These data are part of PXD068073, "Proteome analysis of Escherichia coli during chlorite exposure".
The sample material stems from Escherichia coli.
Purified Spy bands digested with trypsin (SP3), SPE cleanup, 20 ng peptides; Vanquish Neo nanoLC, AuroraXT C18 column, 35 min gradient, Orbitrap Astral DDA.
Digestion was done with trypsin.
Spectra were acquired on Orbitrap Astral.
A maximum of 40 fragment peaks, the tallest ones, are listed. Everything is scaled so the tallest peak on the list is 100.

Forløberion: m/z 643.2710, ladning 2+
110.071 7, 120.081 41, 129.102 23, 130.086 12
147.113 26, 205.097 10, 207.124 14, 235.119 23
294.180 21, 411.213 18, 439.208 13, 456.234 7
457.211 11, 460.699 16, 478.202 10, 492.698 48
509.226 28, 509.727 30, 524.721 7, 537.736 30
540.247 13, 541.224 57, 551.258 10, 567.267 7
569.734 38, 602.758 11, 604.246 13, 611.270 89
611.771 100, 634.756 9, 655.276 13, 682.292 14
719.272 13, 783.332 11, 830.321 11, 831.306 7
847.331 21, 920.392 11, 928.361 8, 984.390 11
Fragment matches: 147.113 is y1 | 294.180 is y2 | 457.211 is y3 | 604.246 is y4 | 719.272 is y5 | 847.331 is y6 | 984.390 is y7 | 492.698 is y7 2+ | 541.224 is y8 2+ | 569.734 is y9 2+ | 205.097 is b2 | 439.208 is b4 | 567.267 is b5 | 682.292 is b6 | 129.102 is y1-H2O | 130.086 is y1-NH3 | 540.247 is y4-CH4SO | 655.276 is y5-CH4SO | 783.332 is y6-CH4SO | 920.392 is y7-CH4SO | 460.699 is y7-CH4SO 2+ | 509.226 is y8-CH4SO 2+ | 537.736 is y9-CH4SO 2+ | 928.361 is b8-CH4SO | 411.213 is a4 | 611.270 is precursor-CH4SO 2+ | 634.756 is precursor-NH3 2+ | 207.124 is int. PH-CO | 235.119 is int. PH | 478.202 is int. PHQD | 110.071 is immonium H | 120.081 is immonium F | 509.727 is y8-CH4SO 2+ iso1 | 611.771 is precursor-CH4SO 2+ iso1
Top hit: FGPHQDM[Oxidation]M[Dioxidation]FK, 0.90
Monoisotopic mass: 1284.5267 Da
Share of listed intensity explained: 94%
Bond coverage: 9 of 9
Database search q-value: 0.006
Source protein: Periplasmic chaperone Spy (spy, Q8XDZ4)
Protein's organism: Escherichia coli
Measured neutral mass: 1284.527 Da
Stretches of unproven order: none